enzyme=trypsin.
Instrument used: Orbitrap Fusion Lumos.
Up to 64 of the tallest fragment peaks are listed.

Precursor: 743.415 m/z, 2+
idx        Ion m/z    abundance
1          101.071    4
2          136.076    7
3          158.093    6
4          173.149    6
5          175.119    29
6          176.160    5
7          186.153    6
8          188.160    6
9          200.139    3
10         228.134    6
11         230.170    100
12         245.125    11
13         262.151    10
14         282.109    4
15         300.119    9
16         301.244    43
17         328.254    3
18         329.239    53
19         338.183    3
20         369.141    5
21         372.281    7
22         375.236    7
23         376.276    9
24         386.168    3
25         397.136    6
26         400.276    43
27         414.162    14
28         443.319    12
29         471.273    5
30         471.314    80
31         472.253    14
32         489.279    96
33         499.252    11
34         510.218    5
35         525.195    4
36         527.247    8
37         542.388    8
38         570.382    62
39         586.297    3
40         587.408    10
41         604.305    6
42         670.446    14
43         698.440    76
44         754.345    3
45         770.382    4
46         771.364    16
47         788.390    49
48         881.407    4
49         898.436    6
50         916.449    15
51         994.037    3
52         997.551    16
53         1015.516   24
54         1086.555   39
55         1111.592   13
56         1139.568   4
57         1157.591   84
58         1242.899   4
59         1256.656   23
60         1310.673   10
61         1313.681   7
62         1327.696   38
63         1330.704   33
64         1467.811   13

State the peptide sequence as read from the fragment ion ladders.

The precursor appears at m/z 743.415 with charge 2+; its neutral mass is 1484.815 Da.

We read the y series from the C-terminus, starting from water plus a proton (19.018):
y1 175.119: +156.101 = R
y2 262.151: +87.032 = S
y3 375.236: +113.085 = L/I
y4 489.279: +114.043 = N
y5 604.305: +115.026 = D
y7 788.390: +184.085 = tentatively P + S, order unknown
y8 916.449: +128.059 = Q
y9 1015.516: +99.067 = V
y10 1086.555: +71.039 = A
y11 1157.591: +71.036 = A
MH+ - last y ion: 328.23 = V with the terminal +229.16

Start at 1.007 (a proton) and follow the b series from the N-terminus:
b1 329.239: +328.232 = V with the terminal +229.16
b2 400.276: +71.037 = A
b3 471.314: +71.038 = A
b4 570.382: +99.068 = V
b5 698.440: +128.058 = Q
b ion 997.551: +299.111 = a gap, left open
b ion 1111.592: +114.041 = N
The last b ion falls 356.22 short of MH+ minus water, which corresponds to a gap, left open

Putting the steps together: [TMT6plex]-VAAVQ<gap 184.085>DNLSR. This is not a full sequence. Each L may be isoleucine.

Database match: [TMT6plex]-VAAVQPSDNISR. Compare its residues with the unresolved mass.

184.085 Da is PS, whose residues add up to 184.085.
The peptide's calculated mass is 1484.815 Da.

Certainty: 99%
Interpreted peaks: 101.07 = immonium Q | 158.09 = y1-NH3 | 175.12 = y1 | 200.14 = internal-VQ-CO | 228.13 = internal-VQ | 230.17 = tag ion | 245.13 = y2-NH3 | 262.15 = y2 | 282.11 = internal-PSD-H2O | 300.12 = internal-PSD | 301.24 = a1 | 329.24 = b1 | 372.28 = a2 | 375.24 = y3 | 400.28 = b2 | 414.16 = internal-PSDN | 443.32 = a3 | 471.27 = y4-H2O | 471.31 = b3 | 472.25 = y4-NH3 | 489.28 = y4 | 499.25 = y9-H2O++ | 527.25 = internal-PSDNI | 542.39 = a4 | 570.38 = b4 | 586.30 = y5-H2O | 604.31 = y5 | 670.45 = a5 | 698.44 = b5 | 770.38 = y7-H2O | 771.36 = y7-NH3 | 788.39 = y7 | 898.44 = y8-H2O | 916.45 = y8 | 997.55 = b8 | 1015.52 = y9 | 1086.56 = y10 | 1111.59 = b9 | 1157.59 = y11